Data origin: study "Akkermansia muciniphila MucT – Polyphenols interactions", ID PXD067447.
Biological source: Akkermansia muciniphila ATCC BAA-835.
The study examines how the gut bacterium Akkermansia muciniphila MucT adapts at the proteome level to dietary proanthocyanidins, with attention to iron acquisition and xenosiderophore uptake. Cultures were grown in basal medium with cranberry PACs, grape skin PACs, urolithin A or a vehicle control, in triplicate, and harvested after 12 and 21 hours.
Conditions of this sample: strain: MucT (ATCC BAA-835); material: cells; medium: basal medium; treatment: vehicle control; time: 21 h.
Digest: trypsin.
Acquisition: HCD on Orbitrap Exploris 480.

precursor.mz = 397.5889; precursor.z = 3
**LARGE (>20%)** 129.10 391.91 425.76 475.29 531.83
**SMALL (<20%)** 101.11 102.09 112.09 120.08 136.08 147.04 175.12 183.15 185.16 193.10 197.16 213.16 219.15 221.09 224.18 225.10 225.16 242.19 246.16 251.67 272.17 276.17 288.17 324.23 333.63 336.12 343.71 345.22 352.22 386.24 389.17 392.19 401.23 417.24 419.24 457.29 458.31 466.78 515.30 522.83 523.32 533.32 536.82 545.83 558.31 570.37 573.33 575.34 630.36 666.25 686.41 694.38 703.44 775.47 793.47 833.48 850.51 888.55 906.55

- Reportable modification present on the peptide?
  Modifications to report: none.

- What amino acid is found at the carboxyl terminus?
  R, arginine.

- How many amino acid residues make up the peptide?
  9 amino acid residues.

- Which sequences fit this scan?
  KLVFKPFRR (confidence 0.99)

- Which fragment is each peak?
  y(8)^2 531.83, y(7)^2 475.29, parent-NH3^3 391.91, y(6)^2 425.76, y(4) 575.34, y(1) 175.12, y(4)-NH3 558.31, y(8)-NH3^2 523.32, int FK 276.17, y(5)^2 352.22, y(4)^2 288.17, int LV-CO 185.16, int LV 213.16, b(2)-NH3 225.16, immonium F 120.08, y(7)-NH3^2 466.78, y(5)-NH3 686.41, y(6) 850.51, y(6)-NH3 833.48, a(1) 101.11, y(5) 703.44, immonium R-NH3 112.09, b(2)-H2O 224.18, y(5)-NH3^2 343.71, int PFR 401.23, b(2) 242.19, y(6)-NH3^2 417.24, b(3)-NH3 324.23

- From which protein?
  histidine kinase (Amuc_1727, B2UMI9), residues 488 to 496.

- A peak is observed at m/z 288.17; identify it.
  The m/z 288.17 peak is y(4)^2, meaning the last 4 residues (PFRR), charge 2+.

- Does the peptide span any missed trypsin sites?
  2; cleavage was missed after K1 and R8.

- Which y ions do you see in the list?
  y1, y4, y5, y6, y7 and y8.